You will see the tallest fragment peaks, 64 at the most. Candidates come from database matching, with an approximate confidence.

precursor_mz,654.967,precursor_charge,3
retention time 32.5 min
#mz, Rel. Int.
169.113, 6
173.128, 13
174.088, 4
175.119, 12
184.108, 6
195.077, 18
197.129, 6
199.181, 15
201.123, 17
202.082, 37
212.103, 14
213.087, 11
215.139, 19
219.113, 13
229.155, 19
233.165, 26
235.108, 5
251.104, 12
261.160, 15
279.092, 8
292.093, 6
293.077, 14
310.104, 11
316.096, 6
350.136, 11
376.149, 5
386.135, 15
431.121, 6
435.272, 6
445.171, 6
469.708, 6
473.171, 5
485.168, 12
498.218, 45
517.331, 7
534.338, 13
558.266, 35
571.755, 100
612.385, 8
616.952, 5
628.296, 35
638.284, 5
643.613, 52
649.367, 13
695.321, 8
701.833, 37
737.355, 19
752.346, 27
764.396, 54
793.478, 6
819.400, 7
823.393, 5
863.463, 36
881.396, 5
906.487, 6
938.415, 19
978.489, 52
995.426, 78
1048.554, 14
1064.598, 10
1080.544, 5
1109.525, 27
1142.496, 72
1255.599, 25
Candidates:
1. NPDYAFLFGGEGHGYYR: secure, 99%
Mods: none; Bonds covered: 13 of 16; Protein match: SUPPRESSOR-OF-WHITE-APRICOT/SURP RNA-binding domain containing protein 1 (SWAP1, O49570); Taxon: Arabidopsis thaliana; Measured neutral mass: 1961.879 Da; Cleavage: one end was not made by the enzyme; Stretches of unproven order: D3-Y4, G14-Y16
What each peak is:
y10++	571.76
y9+	995.43
y10+	1142.50
y9++	498.22
y12++	701.83
y11++	628.30
y4+	558.27
y6+	752.35
internal FL-CO	233.17
y11+	1255.60
y8+	938.42
y13++	737.36
b2-NH3+	195.08
internal FL	261.16
b2+	212.10
internal AF	219.11
y1+	175.12
internal PD	213.09
b3-NH3+	310.10
internal DYA	350.14
y5+	695.32
a2+	184.11
y8++	469.71
y7+	881.40
internal PDY	376.15
internal YA	235.11
b4-NH3+	473.17
y16+++	616.95

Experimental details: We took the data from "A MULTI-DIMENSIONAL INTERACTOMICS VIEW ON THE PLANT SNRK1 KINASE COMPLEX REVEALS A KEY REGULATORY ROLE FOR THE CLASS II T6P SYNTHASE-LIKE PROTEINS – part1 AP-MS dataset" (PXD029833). This one is from Arabidopsis thaliana. Digestion was done with trypsin.